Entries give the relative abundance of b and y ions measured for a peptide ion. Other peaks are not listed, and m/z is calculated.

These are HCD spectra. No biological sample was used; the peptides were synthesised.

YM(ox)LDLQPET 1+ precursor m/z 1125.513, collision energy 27
120.0655/1 = y1
249.1081/6 = y2
311.1060/63 = b2
346.1609/48 = y3
424.1901/29 = b3
474.2195/23 = y4
539.2170/93 = b4
587.3035/2 = y5
652.3011/58 = b5
702.3304/1 = y6
780.3597/100 = b6
815.4146/3 = y7
877.4124/2 = b7
1006.4550/5 = b8

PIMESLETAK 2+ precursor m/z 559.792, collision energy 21
147.1128/2 = y1
211.1441/42 = b2
319.1976/3 = y3
342.1846/9 = b3
448.2402/1 = y4
471.2272/7 = b4
511.2654/1 = y9^2
561.3243/1 = y5
648.3563/10 = y6
777.3989/15 = y7
800.3859/2 = b7
908.4393/100 = y8
972.4706/1 = b9
1021.5234/12 = y9

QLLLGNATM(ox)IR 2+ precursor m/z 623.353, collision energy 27
175.1190/3 = y1
242.1499/39 = b2
288.2030/3 = y2
355.2340/37 = b3
435.2384/3 = y3
446.2395/7 = y8^2
468.3181/3 = b4
502.7815/2 = y9^2
536.2861/10 = y4
607.3232/14 = y5
721.3661/22 = y6
778.3876/100 = y7
891.4717/60 = y8
1004.5557/50 = y9

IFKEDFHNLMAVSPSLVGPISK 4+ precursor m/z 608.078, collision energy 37
147.1128/21 = y1
234.1448/42 = y2
251.1552/7 = y5^2
261.1598/14 = b2
444.2816/29 = y4
449.2738/16 = y9^2
501.3031/100 = y5
516.2509/33 = b8^2
572.7929/22 = b9^2
600.3715/64 = y6
638.3132/18 = b10^2
673.8317/27 = b11^2
713.4556/19 = y7
723.3659/7 = b12^2
766.8820/9 = b13^2
800.4876/31 = y8
897.5404/12 = y9
1144.5786/6 = b9
1275.6190/4 = b10
1346.6561/7 = b11
1445.7246/6 = b12

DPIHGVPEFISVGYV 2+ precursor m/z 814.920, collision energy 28
118.0863/5 = y1
281.1496/64 = y2
326.1711/1 = b3
338.1711/34 = y3
423.2112/2 = b8^2
437.2395/17 = y4
463.2299/9 = b4
496.7455/34 = b9^2
520.2514/11 = b5
524.2715/19 = y5
553.2875/36 = b10^2
596.8035/51 = b11^2
619.3198/100 = b6
646.3377/4 = b12^2
674.8484/62 = b13^2
716.3726/3 = b7
756.3801/8 = b14^2
784.4240/1 = y7
845.4152/19 = b8
992.4836/45 = b9
1010.5193/10 = y9
1105.5676/55 = b10
1192.5997/24 = b11
1291.6681/16 = b12
1348.6896/40 = b13

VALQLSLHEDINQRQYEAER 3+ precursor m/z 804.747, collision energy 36
171.1128/66 = b2
175.1190/73 = y1
284.1969/28 = b3
375.1987/29 = y3
412.2554/10 = b4
504.2412/9 = y4
597.2865/7 = y9^2
653.8286/61 = y10^2
667.3046/10 = y5
711.3420/31 = y11^2
775.8633/28 = y12^2
795.3632/13 = y6
844.3928/65 = y13^2
900.9348/33 = y14^2
944.4508/100 = y15^2
1000.9929/60 = y16^2
1065.0221/29 = y17^2
1121.5642/15 = y18^2

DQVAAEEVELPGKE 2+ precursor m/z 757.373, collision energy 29
148.0604/1 = y1
244.0928/82 = b2
276.1554/6 = y2
333.1768/7 = y3
343.1612/32 = b3
414.1983/14 = b4
430.2296/100 = y4
485.2354/6 = b5
543.3137/18 = y5
586.2957/1 = y11^2
614.2780/5 = b6
672.3563/8 = y6
743.3206/7 = b7
771.4247/6 = y7
842.3890/6 = b8
900.4673/8 = y8
971.4316/8 = b9
1029.5099/12 = y9
1084.5157/3 = b10
1100.5470/19 = y10
1171.5841/27 = y11
1270.6525/10 = y12

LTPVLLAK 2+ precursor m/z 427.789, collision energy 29
147.1128/6 = y1
215.1390/25 = b2
218.1499/8 = y2
320.7232/100 = y6^2
331.2340/11 = y3
371.2471/3 = y7^2
411.2602/1 = b4
444.3181/26 = y4
524.3442/1 = b5
543.3865/12 = y5
640.4392/63 = y6
741.4869/3 = y7

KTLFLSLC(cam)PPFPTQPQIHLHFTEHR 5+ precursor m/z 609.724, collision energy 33
175.1190/30 = y1
276.1367/5 = y6^3
312.1779/30 = y2
345.1719/6 = y5^2
413.7014/5 = y6^2
472.2495/24 = y11^3
538.7728/10 = y8^2
542.2681/13 = y4
580.9691/30 = y14^3
595.3149/17 = y9^2
603.3865/9 = b5
629.9919/8 = y15^3
659.3442/6 = y10^2
662.3428/12 = y16^3
689.3365/29 = y5
690.4185/17 = b6
694.6938/100 = y17^3
707.8705/99 = y11^2
771.8998/7 = y12^2
803.5026/29 = b7
822.4237/25 = y13^2
826.3954/38 = y6
870.9501/41 = y14^2
939.4796/18 = y7
963.5332/21 = b8
1076.5385/8 = y8
1414.7339/10 = y11

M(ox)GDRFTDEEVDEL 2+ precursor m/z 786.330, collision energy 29
132.1019/9 = y1
205.0641/2 = b2
261.1445/10 = y2
320.0911/2 = b3
376.1714/11 = y3
420.1713/8 = b7^2
475.2399/3 = y4
476.1922/6 = b4
484.6925/27 = b8^2
549.2139/67 = b9^2
598.7480/7 = b10^2
623.2606/7 = b5
656.2615/23 = b11^2
720.7828/3 = b12^2
724.3083/14 = b6
839.3352/28 = b7
968.3778/38 = b8
1097.4204/100 = b9
1196.4888/48 = b10
1311.5157/39 = b11
1440.5583/6 = b12

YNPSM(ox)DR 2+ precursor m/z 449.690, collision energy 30
175.1190/13 = y1
278.1135/27 = b2
290.1459/1 = y2
311.1367/53 = y5^2
368.1581/2 = y6^2
437.1813/5 = y3
524.2133/11 = y4
621.2661/100 = y5
735.3090/5 = y6